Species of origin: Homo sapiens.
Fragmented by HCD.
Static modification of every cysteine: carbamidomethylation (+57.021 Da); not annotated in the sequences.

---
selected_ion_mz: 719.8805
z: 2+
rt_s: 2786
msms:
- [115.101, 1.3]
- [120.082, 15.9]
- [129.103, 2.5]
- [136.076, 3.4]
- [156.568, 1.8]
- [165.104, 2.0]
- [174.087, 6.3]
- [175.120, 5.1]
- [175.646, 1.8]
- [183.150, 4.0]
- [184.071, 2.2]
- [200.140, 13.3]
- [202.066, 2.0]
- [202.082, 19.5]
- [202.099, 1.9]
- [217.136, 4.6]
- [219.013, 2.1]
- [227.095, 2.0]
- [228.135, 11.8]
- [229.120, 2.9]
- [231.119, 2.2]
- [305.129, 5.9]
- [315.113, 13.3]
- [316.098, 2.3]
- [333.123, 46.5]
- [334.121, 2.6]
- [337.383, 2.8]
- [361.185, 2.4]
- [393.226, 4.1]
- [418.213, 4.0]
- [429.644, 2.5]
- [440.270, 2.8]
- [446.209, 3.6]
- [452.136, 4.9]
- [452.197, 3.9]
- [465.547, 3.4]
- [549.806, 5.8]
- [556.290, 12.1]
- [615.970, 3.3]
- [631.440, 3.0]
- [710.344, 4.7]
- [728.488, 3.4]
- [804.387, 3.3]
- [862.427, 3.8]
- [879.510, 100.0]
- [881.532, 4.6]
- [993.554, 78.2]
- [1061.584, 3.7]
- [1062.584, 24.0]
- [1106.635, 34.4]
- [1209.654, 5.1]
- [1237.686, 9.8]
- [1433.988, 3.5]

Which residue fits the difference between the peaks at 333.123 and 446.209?
A gap of 113.086 fits leucine or isoleucine (L/I), residue mass 113.084.

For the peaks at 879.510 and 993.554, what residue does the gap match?
Observed 114.044, residue mass 114.043, matched to asparagine (N).

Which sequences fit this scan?
* NSMINPIIYAFR 0.99

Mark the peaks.
  120.082 Imm-F
  136.076 Imm-Y
  174.087 a2
  175.120 y1
  184.071 b2-H2O
  200.140 internal IN-CO
  202.082 b2
  228.135 internal IN
  305.129 a3
  315.113 b3-H2O
  316.098 b3-NH3
  333.123 b3
  393.226 y3
  418.213 a4
  446.209 b4
  556.290 y4
  879.510 y7
  993.554 y8
  1106.635 y9
  1237.686 y10

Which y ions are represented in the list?
y1, y3, y4, y7, y8, y9 and y10.

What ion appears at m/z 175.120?
Ion y1 is the peak at m/z 175.120: the last residue (R), charge 1+.

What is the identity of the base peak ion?
m/z 879.510 = y7; the last 7 residues (PIIYAFR), charge 1+.